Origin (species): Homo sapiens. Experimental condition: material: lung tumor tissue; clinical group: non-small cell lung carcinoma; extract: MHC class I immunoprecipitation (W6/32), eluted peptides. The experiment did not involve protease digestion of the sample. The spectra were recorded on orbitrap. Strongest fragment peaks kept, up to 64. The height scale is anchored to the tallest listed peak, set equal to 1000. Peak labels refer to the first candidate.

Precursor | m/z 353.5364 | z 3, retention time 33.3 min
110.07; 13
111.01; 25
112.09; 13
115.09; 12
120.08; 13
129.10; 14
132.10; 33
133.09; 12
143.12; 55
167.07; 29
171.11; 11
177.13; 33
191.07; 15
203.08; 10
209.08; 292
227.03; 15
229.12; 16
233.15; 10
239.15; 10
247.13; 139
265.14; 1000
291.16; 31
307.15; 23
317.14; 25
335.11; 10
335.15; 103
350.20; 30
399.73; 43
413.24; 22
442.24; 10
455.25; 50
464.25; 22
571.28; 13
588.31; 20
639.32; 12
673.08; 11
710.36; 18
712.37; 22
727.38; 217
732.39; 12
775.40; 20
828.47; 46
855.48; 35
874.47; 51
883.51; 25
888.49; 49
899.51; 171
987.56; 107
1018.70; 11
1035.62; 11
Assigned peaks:
132.10	y1
233.15	y2
732.39	y6
888.49	y7
987.56	y8
171.11	b2
571.28	b5
727.38	b6
464.25	b8++
710.36	b6-NH3
455.25	b8-H2O++
143.12	a2
112.09	Imm-R-NH3
Likeliest peptide: AVREDRVTL (confidence 99%)
Modifications: none
Backbone bonds with an ion: 7 of 8
Organism: Homo sapiens
Measured neutral mass: 1057.587 Da